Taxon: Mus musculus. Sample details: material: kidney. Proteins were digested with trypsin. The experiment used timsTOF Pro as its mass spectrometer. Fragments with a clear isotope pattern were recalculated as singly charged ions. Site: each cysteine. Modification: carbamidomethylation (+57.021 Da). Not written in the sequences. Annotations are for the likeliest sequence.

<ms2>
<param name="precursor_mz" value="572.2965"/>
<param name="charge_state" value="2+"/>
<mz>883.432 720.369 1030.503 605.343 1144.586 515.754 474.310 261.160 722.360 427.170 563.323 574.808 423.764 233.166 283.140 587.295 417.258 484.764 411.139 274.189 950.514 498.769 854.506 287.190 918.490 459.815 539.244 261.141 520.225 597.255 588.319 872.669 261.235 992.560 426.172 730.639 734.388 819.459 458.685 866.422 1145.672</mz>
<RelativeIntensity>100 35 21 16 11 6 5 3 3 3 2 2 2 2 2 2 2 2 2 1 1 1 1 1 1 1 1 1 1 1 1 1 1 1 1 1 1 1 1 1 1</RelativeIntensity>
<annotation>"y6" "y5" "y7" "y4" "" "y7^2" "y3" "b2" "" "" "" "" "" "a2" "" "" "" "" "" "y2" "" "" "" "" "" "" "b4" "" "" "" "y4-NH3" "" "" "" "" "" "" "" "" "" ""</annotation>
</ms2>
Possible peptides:
1) IFYDMK(+72.02)VR (confidence 75%)
2) anything else (confidence 25%)